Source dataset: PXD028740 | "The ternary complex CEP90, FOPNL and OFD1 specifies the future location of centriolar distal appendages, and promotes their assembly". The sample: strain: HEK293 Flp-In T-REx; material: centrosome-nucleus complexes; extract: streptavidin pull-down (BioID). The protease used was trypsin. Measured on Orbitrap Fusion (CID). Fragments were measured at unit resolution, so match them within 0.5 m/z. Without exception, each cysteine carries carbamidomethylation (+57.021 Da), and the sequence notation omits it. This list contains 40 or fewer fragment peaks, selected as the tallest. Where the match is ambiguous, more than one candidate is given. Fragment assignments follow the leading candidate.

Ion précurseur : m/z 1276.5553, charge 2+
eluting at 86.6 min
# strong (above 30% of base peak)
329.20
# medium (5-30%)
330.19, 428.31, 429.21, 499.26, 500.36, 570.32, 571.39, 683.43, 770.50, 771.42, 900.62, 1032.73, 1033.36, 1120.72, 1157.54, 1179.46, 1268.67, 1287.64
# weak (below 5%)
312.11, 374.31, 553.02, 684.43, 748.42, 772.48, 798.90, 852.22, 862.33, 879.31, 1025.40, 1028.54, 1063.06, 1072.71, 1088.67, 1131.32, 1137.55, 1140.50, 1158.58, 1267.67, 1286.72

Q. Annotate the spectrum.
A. 329.20 y3 +PGR; 428.31 y4 +V; 499.26 y5 +A; 570.32 y6 +A; 683.43 y7 +I; 770.50 y8 +S; 1028.54 y10 +EE; 1157.54 y11 +E; 1286.72 y12 +E; 1025.40 y19++; 374.31 b3 +IME; 748.42 b7; 879.31 b8 +M; 1137.55 b10 +EE; 312.11 y3-NH3; 1140.50 y11-NH3; 1268.67 y12-H2O; 862.33 b8-NH3; 1267.67 precursor-H2O++; 571.39 y6 M+1; 1158.58 y11 M+1

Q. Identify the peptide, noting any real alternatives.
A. IMEETSGMEEEEEEESIAAVPGR (99%)

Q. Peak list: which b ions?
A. b3, b7, b8 and b10.

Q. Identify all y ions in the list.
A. y3, y4, y5, y6, y7, y8, y10, y11, y12 and y19.

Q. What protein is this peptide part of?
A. Bromodomain adjacent to zinc finger domain protein 2A (BAZ2A, Q9UIF9), residues 1046 to 1068.

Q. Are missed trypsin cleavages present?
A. No.